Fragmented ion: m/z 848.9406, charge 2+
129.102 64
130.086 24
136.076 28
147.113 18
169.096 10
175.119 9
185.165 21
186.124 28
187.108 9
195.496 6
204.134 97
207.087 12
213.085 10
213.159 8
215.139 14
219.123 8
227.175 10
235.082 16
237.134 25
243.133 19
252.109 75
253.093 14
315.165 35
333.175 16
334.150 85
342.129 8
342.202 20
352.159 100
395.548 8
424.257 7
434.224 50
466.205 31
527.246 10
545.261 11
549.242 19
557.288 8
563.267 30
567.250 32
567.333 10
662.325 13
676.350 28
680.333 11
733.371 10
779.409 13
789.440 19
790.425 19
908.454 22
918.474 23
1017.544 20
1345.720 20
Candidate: DVHNTLVEIIETEGK
Match confidence: 99%
Other contenders: none found
Chemical formula: C73H121N19O27
Calculated monoisotopic mass: 1695.8679 Da
Error: -0.8 ppm
Bond coverage: 12 of 14
Measured neutral mass: 1695.867 Da
Order not fixed by the main ion series: D1-H3
Annotated peaks:
129.102 64 (y1-H2O)
130.086 24 (y1-NH3)
136.076 28 (none)
147.113 18 (y1)
169.096 10 (none)
175.119 9 (none)
185.165 21 (internal LV-CO)
186.124 28 (y2-H2O)
187.108 9 (a2)
195.496 6 (none)
204.134 97 (y2)
207.087 12 (none)
213.085 10 (none)
213.159 8 (internal LV)
215.139 14 (internal TL)
219.123 8 (none)
227.175 10 (internal II)
235.082 16 (none)
237.134 25 (internal VH)
243.133 19 (internal EI)
252.109 75 (internal HN)
253.093 14 (none)
315.165 35 (y3-H2O)
333.175 16 (y3)
334.150 85 (b3-H2O)
342.129 8 (none)
342.202 20 (internal LVE)
352.159 100 (b3)
395.548 8 (none)
424.257 7 (none)
434.224 50 (y4)
466.205 31 (b4)
527.246 10 (none)
545.261 11 (y5-H2O)
549.242 19 (b5-H2O)
557.288 8 (none)
563.267 30 (y5)
567.250 32 (b5)
567.333 10 (none)
662.325 13 (b6-H2O)
676.350 28 (y6)
680.333 11 (b6)
733.371 10 (y13-NH3²⁺)
779.409 13 (b7)
789.440 19 (y7)
790.425 19 (none)
908.454 22 (b8)
918.474 23 (y8)
1017.544 20 (y9)
1345.720 20 (y12)

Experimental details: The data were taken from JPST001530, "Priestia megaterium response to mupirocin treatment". Source organism: Priestia megaterium NBRC 15308 = ATCC 14581. Sample details: strain: NBRC 15308 (ATCC 14581). Proteins were proteolysed with trypsin. Instrument: Q Exactive.